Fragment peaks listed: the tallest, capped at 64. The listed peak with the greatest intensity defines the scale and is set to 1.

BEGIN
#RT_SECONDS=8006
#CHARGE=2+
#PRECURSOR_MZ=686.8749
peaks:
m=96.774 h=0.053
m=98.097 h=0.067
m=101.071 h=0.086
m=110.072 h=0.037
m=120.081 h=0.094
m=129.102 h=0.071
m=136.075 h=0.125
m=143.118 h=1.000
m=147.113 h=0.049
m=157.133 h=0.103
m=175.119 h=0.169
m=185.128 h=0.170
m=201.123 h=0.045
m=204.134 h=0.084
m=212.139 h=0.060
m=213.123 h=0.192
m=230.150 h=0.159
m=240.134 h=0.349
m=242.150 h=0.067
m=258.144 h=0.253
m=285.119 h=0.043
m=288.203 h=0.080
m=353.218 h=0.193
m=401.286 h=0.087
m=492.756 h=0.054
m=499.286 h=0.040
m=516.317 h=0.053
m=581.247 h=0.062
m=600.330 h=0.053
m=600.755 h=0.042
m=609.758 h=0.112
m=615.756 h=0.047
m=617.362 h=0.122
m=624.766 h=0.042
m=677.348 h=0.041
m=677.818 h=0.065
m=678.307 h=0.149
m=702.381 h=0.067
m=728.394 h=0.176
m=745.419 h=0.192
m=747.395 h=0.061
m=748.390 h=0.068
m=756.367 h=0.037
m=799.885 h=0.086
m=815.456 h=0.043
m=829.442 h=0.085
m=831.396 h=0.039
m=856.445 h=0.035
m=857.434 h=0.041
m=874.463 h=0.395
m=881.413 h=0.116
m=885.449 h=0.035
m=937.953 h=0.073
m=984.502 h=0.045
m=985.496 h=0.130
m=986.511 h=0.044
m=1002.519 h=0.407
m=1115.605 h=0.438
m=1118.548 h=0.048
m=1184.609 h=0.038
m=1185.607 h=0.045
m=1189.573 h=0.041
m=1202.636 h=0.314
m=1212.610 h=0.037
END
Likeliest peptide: [Carbamidomethyl]-LSLQEQTDIIR (fair, 80%); alternatively another sequence or form (speculative, 20%)
Observed mass: 1371.735 Da
Matched peaks: 101.071 -> imm. Q, 143.118 -> a1, 175.119 -> y1, 201.123 -> SL internal, 230.150 -> a2, 240.134 -> b2-H2O, 242.150 -> LQ internal, 258.144 -> b2, 288.203 -> y2, 353.218 -> b3-H2O, 401.286 -> y3, 492.756 -> y8-H2O++, 499.286 -> b4, 516.317 -> y4, 600.330 -> y5-NH3, 617.362 -> y5, 728.394 -> y6-NH3, 745.419 -> y6, 829.442 -> a7, 856.445 -> y7-H2O, 857.434 -> b7, 874.463 -> y7, 984.502 -> y8-H2O, 985.496 -> y8-NH3, 1002.519 -> y8, 1115.605 -> y9, 1185.607 -> y10-NH3, 1202.636 -> y10

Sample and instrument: Sample details: organism: Synechococcus; treatment: cyanophage infection. Proteins were subjected to digestion with trypsin. Fragmentation by HCD; spectra measured on Q Exactive.